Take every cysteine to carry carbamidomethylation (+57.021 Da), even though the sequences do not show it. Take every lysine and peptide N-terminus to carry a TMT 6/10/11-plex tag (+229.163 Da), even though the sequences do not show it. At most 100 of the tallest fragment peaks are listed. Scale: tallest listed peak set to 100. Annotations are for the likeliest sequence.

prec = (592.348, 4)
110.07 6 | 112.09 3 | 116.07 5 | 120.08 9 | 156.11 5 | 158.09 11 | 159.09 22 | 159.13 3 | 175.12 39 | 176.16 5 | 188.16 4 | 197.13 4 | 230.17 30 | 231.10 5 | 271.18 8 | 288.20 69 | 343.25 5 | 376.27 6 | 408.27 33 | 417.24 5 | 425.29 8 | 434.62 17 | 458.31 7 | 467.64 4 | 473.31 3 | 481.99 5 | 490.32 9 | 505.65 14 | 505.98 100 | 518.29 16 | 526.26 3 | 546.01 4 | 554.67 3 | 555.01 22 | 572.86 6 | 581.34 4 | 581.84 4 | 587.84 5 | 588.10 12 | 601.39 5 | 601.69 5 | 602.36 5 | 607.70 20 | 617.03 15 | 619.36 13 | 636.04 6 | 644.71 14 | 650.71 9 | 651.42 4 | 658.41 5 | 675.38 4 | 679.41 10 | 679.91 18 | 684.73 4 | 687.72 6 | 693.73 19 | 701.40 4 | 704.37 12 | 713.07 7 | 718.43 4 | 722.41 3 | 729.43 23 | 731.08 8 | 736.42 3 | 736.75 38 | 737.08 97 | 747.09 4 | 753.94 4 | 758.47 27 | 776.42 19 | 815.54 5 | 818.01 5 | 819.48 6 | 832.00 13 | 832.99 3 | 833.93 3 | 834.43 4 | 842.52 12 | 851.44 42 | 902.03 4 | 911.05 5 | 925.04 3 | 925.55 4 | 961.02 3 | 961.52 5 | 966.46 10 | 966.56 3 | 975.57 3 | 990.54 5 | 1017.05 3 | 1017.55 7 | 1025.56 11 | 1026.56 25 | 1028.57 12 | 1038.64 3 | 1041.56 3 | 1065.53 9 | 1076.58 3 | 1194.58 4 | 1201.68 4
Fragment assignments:
m/z 112.09: Imm-R-NH3
m/z 120.08: Imm-F
m/z 158.09: y1-NH3
m/z 159.09: Imm-W
m/z 175.12: y1
m/z 230.17: cleaved tag
m/z 231.10: int TE
m/z 271.18: y2-NH3
m/z 288.20: y2
m/z 343.25: b1
m/z 408.27: b3++
m/z 417.24: y3
m/z 434.62: b5+++
m/z 467.64: b6+++
m/z 505.98: b7+++
m/z 518.29: y4
m/z 555.01: b8+++
m/z 587.84: prec-H2O++++
m/z 588.10: prec-NH3++++
m/z 617.03: b9+++
m/z 650.71: b10+++
m/z 651.42: b5++
m/z 675.38: y12+++
m/z 693.73: b11+++
m/z 701.40: int DKEV
m/z 704.37: y5
m/z 758.47: b7++
m/z 776.42: y10++
m/z 815.54: b3
m/z 832.00: b8++
m/z 833.93: y11++
m/z 834.43: y11++ M+1
m/z 851.44: y6
m/z 925.04: b9++
m/z 925.55: b9++ M+1
m/z 966.46: y7
m/z 966.56: b10-H2O++
m/z 975.57: b10++
m/z 1065.53: y8
m/z 1194.58: y9
Proposed peptides:
1) LKDKEVDFWTELR - near certain
Mods: only the fixed ones | Calculated mass: 2365.3614 Da | Cleavages seen: 12 of 12 | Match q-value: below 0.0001 | Observed mass: 2365.363 Da

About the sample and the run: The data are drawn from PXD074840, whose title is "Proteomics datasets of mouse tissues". Source species: Mus musculus. Sample details: strain: C57BL/6N; sex: male and female mixed in TMT set. The protease used was trypsin. The mass spectrometer used was Orbitrap Exploris 240, with HCD as the fragmentation method.